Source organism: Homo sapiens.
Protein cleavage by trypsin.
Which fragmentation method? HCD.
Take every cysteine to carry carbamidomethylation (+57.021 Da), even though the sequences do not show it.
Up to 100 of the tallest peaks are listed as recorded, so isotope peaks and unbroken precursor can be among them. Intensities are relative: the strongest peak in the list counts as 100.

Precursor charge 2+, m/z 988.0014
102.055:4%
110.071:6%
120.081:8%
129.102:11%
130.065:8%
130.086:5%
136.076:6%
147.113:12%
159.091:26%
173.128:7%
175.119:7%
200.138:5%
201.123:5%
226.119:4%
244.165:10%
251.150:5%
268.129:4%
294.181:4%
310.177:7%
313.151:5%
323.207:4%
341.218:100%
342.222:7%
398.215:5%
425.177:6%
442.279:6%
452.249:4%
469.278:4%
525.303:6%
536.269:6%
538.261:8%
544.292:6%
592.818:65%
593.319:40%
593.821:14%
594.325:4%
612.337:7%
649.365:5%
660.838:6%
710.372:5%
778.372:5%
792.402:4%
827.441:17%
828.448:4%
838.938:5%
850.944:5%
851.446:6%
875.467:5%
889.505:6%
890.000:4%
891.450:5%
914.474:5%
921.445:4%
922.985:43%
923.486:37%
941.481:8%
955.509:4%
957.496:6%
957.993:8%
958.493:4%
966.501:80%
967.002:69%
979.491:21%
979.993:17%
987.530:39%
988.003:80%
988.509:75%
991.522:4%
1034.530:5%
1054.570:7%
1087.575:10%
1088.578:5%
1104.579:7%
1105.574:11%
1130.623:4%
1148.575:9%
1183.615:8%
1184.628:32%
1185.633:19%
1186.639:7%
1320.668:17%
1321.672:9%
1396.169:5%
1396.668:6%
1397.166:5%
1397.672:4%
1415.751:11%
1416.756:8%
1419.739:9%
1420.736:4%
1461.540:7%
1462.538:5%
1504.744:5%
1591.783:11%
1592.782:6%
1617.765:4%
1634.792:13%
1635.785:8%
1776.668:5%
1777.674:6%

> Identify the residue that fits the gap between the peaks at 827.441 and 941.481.
The gap amounts to 114.040; the matching residue is asparagine (N) at residue mass 114.043.

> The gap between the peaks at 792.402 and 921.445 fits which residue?
gap=129.043; residue=glutamate (E); residue mass=129.043

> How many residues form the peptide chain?
Its length is 18 residues.

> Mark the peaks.
147.113 y1, 244.165 y2, 341.218 y3, 469.278 y4, 827.441 y7, 941.481 y8, 1054.570 y9, 1183.615 y10, 1320.668 y11, 660.838 y11++, 1419.739 y12, 710.372 y12++, 838.938 y15++, 922.985 y17++, 792.402 b8, 921.445 b9, 1034.530 b10, 1148.575 b11, 1634.792 b15, 129.102 y1-H2O, 130.086 y1-NH3, 323.207 y3-H2O, 452.249 y4-NH3, 914.474 y17-NH3++, 425.177 b5-H2O, 538.261 b6-H2O, 1617.765 b15-NH3, 979.491 parent-NH3++, 988.003 parent++, 173.128 internal-SI-CO, 201.123 internal-SI, 226.119 internal-QP, 313.151 internal-PAGS, 525.303 internal-PAGSIV, 102.055 imm. E, 110.071 imm. H, 120.081 imm. F, 342.222 y3 13C, 828.448 y7 13C, 923.486 y17++ 13C, 979.993 parent-NH3++ 13C, 988.509 parent++ 13C, 1321.672 y11 13C, 1420.736 y12 13C, 1635.785 b15 13C

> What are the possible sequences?
1. (carb)-SPAGSIVHELNPNFQPPK (confidence 99%)

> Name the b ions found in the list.
b8, b9, b10, b11 and b15.

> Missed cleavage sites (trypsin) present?
None.